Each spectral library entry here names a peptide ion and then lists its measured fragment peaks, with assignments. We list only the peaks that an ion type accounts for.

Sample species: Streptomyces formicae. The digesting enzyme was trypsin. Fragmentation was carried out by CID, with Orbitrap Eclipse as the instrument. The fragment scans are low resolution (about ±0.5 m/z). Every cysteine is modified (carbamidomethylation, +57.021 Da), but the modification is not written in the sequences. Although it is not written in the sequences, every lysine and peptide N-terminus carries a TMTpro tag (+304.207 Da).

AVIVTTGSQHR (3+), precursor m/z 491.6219
175.1 [5][y1] 292.8 [7][y5++]
312.2 [9][y2] 343.2 [31][y6++]
385.7 [35][b5-H2O++ or y7-NH3++] 393.6 [49][y7++]
436.3 [52][b6-H2O++] 440.2 [9][y3]
443.2 [27][y8++] 464.8 [19][b7-H2O++]
475.3 [34][b2] 476.2 [7][b2 iso1]
485.6 [50][precursor-H2O+++] 527.2 [20][y4]
528.3 [4][y4 iso1] 584.4 [84][y5]
585.2 [20][y5 iso1] 588.4 [100][b3]
589.4 [19][b3 iso1] 649.8 [12][b10++]
685.3 [54][y6] 686.2 [10][y6 iso1]
687.5 [66][b4] 688.5 [19][b4 iso1]
786.4 [62][y7] 787.4 [18][y7 iso1]
885.4 [7][y8] 886.4 [2][y8 iso1]
889.5 [4][b6]
Est. probability: 99%

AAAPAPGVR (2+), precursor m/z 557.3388
175.0 [9][y1] 348.2 [12][a1]
376.2 [55][b1] 411.3 [49][y4-NH3]
428.3 [16][y4] 447.3 [31][b2]
490.3 [6][a3] 518.4 [88][b3]
548.4 [85][precursor-H2O++] 596.4 [52][y6]
658.4 [6][a5] 667.4 [39][y7]
686.4 [100][b5] 738.5 [86][y8]
739.3 [7][y8 iso1] 840.6 [7][b7]
939.6 [41][b8] 940.5 [8][b8 iso1]
Est. probability: 99%

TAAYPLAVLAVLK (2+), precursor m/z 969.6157
406.3 [9][b1] 451.3 [30][y1]
477.3 [10][b2] 520.3 [5][a3]
546.3 [11][y2-H2O] 548.3 [28][b3]
564.4 [28][y2] 565.3 [4][y2 iso1]
663.4 [19][y3] 664.5 [3][y3 iso1]
683.4 [12][a4] 711.5 [74][b4]
712.5 [5][b4 iso1] 734.5 [19][y4]
780.6 [4][a5] 847.7 [33][y5]
848.5 [4][y5 iso1] 921.6 [13][b6]
946.7 [17][y6] 947.6 [10][y6 iso1]
992.6 [15][b7] 1017.7 [9][y7]
1018.8 [3][y7 iso1] 1091.6 [34][b8]
1092.6 [6][b8 iso1] 1204.8 [24][b9]
1205.7 [5][b9 iso1] 1227.8 [100][y9]
1228.8 [20][y9 iso1] 1275.7 [28][b10]
1276.7 [7][b10 iso1] 1374.9 [44][b11]
1375.8 [10][b11 iso1] 1390.9 [26][y10]
1392.0 [4][y10 iso1] 1462.0 [10][y11]
1487.9 [22][b12] 1533.0 [13][y12]
Est. probability: 99%

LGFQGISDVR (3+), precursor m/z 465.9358
274.1 [27][y2] 295.1 [7][y5++]
311.7 [30][b3++] 375.7 [68][b4++]
387.7 [16][y7++] 389.2 [27][y3]
390.2 [8][y3 iso1] 404.2 [50][b5++]
418.3 [13][b1] 447.3 [31][a2]
457.4 [13][b2-H2O] 475.3 [27][b2]
476.2 [100][y4] 477.3 [35][y4 iso1]
504.3 [20][b7++] 561.8 [2][b8++]
589.3 [15][y5] 622.4 [23][b3]
628.4 [3][y6-H2O] 646.4 [75][y6]
750.5 [8][b4] 807.5 [48][b5]
808.5 [32][b5 iso1]
Est. probability: 99%